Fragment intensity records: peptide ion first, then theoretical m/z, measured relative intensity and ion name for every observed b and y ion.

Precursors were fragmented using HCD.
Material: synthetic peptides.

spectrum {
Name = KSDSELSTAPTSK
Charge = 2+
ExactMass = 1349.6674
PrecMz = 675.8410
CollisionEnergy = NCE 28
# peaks
m/z=147.113, I=18 y(1)
m/z=216.134, I=22 b(2)
m/z=234.145, I=34 y(2)
m/z=331.161, I=31 b(3)
m/z=335.193, I=10 y(3)
m/z=432.245, I=100 y(4)
m/z=503.282, I=16 y(5)
m/z=547.236, I=20 b(5)
m/z=604.330, I=18 y(6)
m/z=660.320, I=30 b(6)
m/z=691.362, I=36 y(7)
m/z=804.446, I=37 y(8)
m/z=919.437, I=68 b(9)
m/z=933.489, I=17 y(9)
m/z=1020.521, I=30 y(10)
m/z=1117.537, I=17 b(11)
m/z=1135.548, I=29 y(11)
m/z=1204.569, I=21 b(12)
m/z=1222.580, I=80 y(12)
}

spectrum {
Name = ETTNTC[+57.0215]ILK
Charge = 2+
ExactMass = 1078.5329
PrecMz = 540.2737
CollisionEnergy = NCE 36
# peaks
m/z=147.113, I=100 y(1)
m/z=231.098, I=4 b(2)
m/z=260.197, I=51 y(2)
m/z=373.281, I=21 y(3)
m/z=533.312, I=25 y(4)
m/z=634.359, I=32 y(5)
m/z=748.402, I=25 y(6)
m/z=849.450, I=15 y(7)
}

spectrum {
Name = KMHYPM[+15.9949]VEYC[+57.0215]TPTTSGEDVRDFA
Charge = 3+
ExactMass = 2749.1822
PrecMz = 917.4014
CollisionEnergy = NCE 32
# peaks
m/z=199.104, I=22 b(3)^2
m/z=260.143, I=5 b(2)
m/z=397.202, I=8 b(3)
m/z=402.680, I=9 b(6)^2
m/z=452.214, I=12 b(7)^2
m/z=508.251, I=14 y(4)
m/z=516.736, I=40 b(8)^2
m/z=560.265, I=23 b(4)
m/z=598.267, I=20 b(9)^2
m/z=599.273, I=12 y(11)^2
m/z=607.320, I=100 y(5)
m/z=647.799, I=31 y(12)^2
m/z=678.283, I=7 b(10)^2
m/z=698.323, I=5 y(13)^2
m/z=722.347, I=21 y(6)
m/z=804.353, I=10 b(6)
m/z=851.389, I=11 y(7)
m/z=903.422, I=10 b(7)
m/z=908.411, I=40 y(8)
m/z=995.443, I=51 y(9)
m/z=1032.464, I=15 b(8)
m/z=1096.491, I=47 y(10)
m/z=1195.527, I=9 b(9)
m/z=1197.538, I=22 y(11)
m/z=1294.591, I=63 y(12)
m/z=1395.639, I=8 y(13)
m/z=1456.606, I=6 b(11)
}

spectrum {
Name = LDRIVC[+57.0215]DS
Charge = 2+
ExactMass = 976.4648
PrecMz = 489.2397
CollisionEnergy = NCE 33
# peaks
m/z=106.050, I=17 y(1)
m/z=221.077, I=35 y(2)
m/z=229.118, I=6 b(2)
m/z=249.655, I=3 b(4)^2
m/z=299.190, I=3 b(5)^2
m/z=379.205, I=1 b(6)^2
m/z=381.107, I=18 y(3)
m/z=385.219, I=97 b(3)
m/z=480.176, I=1 y(4)
m/z=498.303, I=62 b(4)
m/z=597.372, I=100 b(5)
m/z=749.361, I=8 y(6)
m/z=757.403, I=15 b(6)
m/z=864.388, I=13 y(7)
m/z=872.429, I=27 b(7)
}

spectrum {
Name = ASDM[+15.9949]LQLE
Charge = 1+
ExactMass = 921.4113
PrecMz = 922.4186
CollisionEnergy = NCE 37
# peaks
m/z=148.060, I=17 y(1)
m/z=159.076, I=8 b(2)
m/z=274.103, I=100 b(3)
m/z=421.139, I=71 b(4)
m/z=534.223, I=23 b(5)
m/z=662.281, I=4 b(6)
}

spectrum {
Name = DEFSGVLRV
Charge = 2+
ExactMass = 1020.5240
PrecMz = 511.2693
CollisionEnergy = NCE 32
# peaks
m/z=118.086, I=1 y(1)
m/z=243.674, I=1 y(4)^2
m/z=245.077, I=69 b(2)
m/z=274.187, I=6 y(2)
m/z=315.700, I=1 y(6)^2
m/z=387.271, I=16 y(3)
m/z=389.235, I=4 y(7)^2
m/z=392.145, I=8 b(3)
m/z=452.730, I=1 b(8)^2
m/z=479.177, I=2 b(4)
m/z=486.340, I=8 y(4)
m/z=536.199, I=1 b(5)
m/z=543.361, I=57 y(5)
m/z=630.393, I=100 y(6)
m/z=635.267, I=1 b(6)
m/z=777.462, I=69 y(7)
m/z=904.452, I=1 b(8)
m/z=906.504, I=1 y(8)
}